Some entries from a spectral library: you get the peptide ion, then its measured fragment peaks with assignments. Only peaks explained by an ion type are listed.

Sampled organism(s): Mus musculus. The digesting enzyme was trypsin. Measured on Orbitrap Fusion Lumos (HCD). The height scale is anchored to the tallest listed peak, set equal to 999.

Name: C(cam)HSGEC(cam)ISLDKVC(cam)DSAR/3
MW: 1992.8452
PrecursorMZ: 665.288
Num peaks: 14
175.118 437 y1
216.097 409 y4-NH3^2
298.096 999 b2
333.188 444 y3
608.239 721 y5
707.318 591 y6
805.366 305 y14^2
835.406 529 y7
839.878 301 y15-H2O^2
848.889 977 y15^2
950.433 635 y8
1063.521 352 y9
1150.551 548 y10
1159.450 274 b10
Certainty: almost certain

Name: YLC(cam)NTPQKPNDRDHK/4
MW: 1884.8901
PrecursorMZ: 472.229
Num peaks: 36
129.102 158 y1-H2O
130.086 34 y1-NH3
133.043 97 imm(C(cam))
136.076 999 imm(Y)
147.113 64 y1
216.098 31 int. NT
226.119 92 int. PQ
246.127 38 int. LC(cam)-CO
249.160 497 a2
266.161 69 y2-H2O
274.122 77 int. LC(cam)
275.081 158 int. C(cam)N
277.154 68 b2
284.171 183 y2
354.212 64 int. PQK
376.128 112 int. C(cam)NT
432.209 38 y7-H2O^2
441.213 58 y7^2
496.259 33 y8-H2O^2
505.262 51 y8^2
537.254 154 y13^3
560.781 41 y9-NH3^2
574.947 54 y14^3
598.258 49 int. PNDRD
608.813 178 y10-H2O^2
617.818 383 y10^2
659.338 73 y11-H2O^2
668.342 132 y11^2
716.359 95 y12-H2O^2
725.363 168 y12^2
796.376 38 y13-H2O^2
796.872 76 y13-NH3^2
805.382 83 y13^2
863.412 70 y7-H2O
881.422 231 y7
1009.521 39 y8
Certainty: almost certain

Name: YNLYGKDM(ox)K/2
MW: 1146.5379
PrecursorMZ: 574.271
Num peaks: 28
129.102 234 y1-H2O
130.086 52 y1-NH3
136.076 777 imm(Y)
147.113 180 y1
200.139 101 int. NL-CO
228.135 62 int. NL
230.150 61 y2-CH4SO
250.118 113 a2
261.087 135 b2-NH3
278.113 999 b2
294.149 256 y2
345.177 53 y3-CH4SO
391.198 223 b3
409.174 78 y3
464.214 49 int. YGKD
492.745 65 y8^2
493.248 75 y8^2 13C
530.297 190 y5-CH4SO
542.280 128 p-CH4SO^2
594.288 356 y5
693.356 297 y6-CH4SO
739.343 61 y6-H2O
757.354 479 y6
806.441 182 y7-CH4SO
854.398 177 b7
870.438 320 y7
920.483 68 y8-CH4SO
984.488 95 y8
Certainty: highly likely

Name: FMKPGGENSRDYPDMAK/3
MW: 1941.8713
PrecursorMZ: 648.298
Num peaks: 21
120.081 57 imm(F)
129.102 574 y1-H2O
130.086 41 y1-NH3
136.073 36 imm(Y)
147.112 108 y1
200.140 23 y2-H2O
218.150 47 y2
251.121 179 a2
260.142 81 int. MK
279.117 26 b2
349.189 106 y3
512.898 25 y14^3
555.594 129 y15^3
561.282 54 b5
720.313 101 y13^2
724.330 61 y6
759.839 66 y14-H2O^2
768.840 999 y14^2
797.851 47 b14^2
824.381 31 y15-NH3^2
832.889 161 y15^2
Certainty: almost certain

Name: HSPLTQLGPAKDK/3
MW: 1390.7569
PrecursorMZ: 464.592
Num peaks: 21
129.102 569 y1-H2O
130.086 378 y1-NH3
147.113 391 y1
225.098 467 b2
259.639 298 b5-H2O^2
279.667 211 y5^2
308.175 179 y6^2
323.668 213 b6-H2O^2
390.237 124 y3
435.234 495 b4
440.250 108 int. PLTQ
461.272 162 y4
518.272 401 b5-H2O
536.289 109 b5
558.327 708 y5
584.335 118 y11^2
615.345 999 y6
646.339 225 b6-H2O
664.341 580 b6
728.430 332 y7
839.469 141 y8-NH3
Certainty: almost certain